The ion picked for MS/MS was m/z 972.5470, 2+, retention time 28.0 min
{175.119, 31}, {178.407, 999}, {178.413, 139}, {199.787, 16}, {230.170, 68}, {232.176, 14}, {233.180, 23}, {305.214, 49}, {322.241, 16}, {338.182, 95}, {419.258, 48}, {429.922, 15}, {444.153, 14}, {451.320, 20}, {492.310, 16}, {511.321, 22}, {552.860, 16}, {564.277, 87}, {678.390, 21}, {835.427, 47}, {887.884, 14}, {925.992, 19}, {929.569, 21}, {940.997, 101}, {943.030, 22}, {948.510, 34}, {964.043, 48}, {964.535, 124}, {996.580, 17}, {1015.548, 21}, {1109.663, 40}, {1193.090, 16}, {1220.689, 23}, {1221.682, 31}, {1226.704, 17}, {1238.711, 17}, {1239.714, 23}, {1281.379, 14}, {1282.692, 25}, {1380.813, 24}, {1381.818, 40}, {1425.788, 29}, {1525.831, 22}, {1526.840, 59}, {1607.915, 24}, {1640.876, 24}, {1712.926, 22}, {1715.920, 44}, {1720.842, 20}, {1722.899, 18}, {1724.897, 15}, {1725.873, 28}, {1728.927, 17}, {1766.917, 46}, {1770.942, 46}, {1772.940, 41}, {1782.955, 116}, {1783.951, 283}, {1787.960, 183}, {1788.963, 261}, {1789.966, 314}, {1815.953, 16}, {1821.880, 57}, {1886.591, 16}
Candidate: [+304.2071]-NTWELK[+304.2071]PEYR
Conf.: 90%
Other contenders: nothing close
PTMs: a TMTpro tag on the N-terminus and a TMTpro tag on K6
Chemical formula: C77[13C]14H140N18[15N]4O24
Theoretical neutral mass: 1943.0762 Da
Precursor mass error: +1.7 ppm
Explained intensity: 16%
Source protein: General transcription factor IIF subunit 2 (GTF2F2, P13984)
Residues: 231-240
Organism: Homo sapiens
Measured neutral mass: 1943.079 Da
Assigned peaks: 175.119 y1 | 305.214 whole tag | 338.182 y2 | 419.258 b1 | 492.310 a2 | 564.277 y4 | 678.390 a3 | 835.427 b4 | 948.510 b5 | 996.580 y5 | 1109.663 y6 | 1220.689 y7-H2O | 1221.682 y7-NH3 | 1238.711 y7 | 1239.714 y7 13C | 1380.813 b6 | 1381.818 b6 13C | 1525.831 y9

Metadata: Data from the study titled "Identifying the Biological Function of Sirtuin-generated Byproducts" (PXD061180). The sample material stems from Homo sapiens. Recorded for this sample: strain: HCT116; material: cell lysate; extract: soluble fraction after 48-58 °C heat gradient; multiplexed treatments: water control, O-acetyl-ADP-ribose, ADP-ribose, nicotinamide, NAD, AMP (1 mM each). Proteins were subjected to digestion with trypsin. Spectra from Orbitrap Fusion Lumos, fragmentation method HCD.